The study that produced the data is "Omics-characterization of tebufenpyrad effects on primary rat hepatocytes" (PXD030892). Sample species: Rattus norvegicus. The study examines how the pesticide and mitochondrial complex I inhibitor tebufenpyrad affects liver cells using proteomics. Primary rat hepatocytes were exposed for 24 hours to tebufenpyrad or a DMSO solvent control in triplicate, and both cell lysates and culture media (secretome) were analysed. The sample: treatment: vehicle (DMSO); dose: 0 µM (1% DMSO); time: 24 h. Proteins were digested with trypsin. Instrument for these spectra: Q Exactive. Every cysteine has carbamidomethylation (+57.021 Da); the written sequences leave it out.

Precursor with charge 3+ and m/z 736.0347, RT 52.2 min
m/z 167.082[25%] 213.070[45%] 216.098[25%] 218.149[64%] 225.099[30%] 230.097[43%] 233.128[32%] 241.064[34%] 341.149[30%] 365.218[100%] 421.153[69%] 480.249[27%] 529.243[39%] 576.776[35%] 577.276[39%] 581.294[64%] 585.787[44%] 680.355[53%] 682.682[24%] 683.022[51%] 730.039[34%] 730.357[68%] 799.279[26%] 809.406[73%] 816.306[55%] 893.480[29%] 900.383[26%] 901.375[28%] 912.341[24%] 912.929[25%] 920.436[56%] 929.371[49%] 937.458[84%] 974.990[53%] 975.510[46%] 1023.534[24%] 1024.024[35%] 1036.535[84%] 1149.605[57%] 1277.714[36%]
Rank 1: CPYEEHIKLVQEVTDFAK, secure
PTMs: only the fixed ones
Molecular formula: C99H152N24O31S
Monoisotopic mass: 2205.0776 Da
Error: +2.1 ppm
Share of listed intensity explained: 73%
Protein's organism: Rattus norvegicus
Measured neutral mass: 2205.082 Da
Peak identities: 218.149 is y2 | 365.218 is y3 | 480.249 is y4 | 581.294 is y5 | 680.355 is y6 | 809.406 is y7 | 937.458 is y8 | 1036.535 is y9 | 1149.605 is y10 | 1277.714 is y11 | 893.480 is y15²⁺ | 974.990 is y16²⁺ | 1023.534 is y17²⁺ | 421.153 is b3 | 816.306 is b6 | 929.371 is b7 | 529.243 is b8²⁺ | 585.787 is b9²⁺ | 920.436 is y8-NH3 | 576.776 is b9-H2O²⁺ | 577.276 is b9-NH3²⁺ | 912.929 is b15-NH3²⁺ | 230.097 is a2 | 730.039 is precursor-H2O³⁺ | 730.357 is precursor-NH3³⁺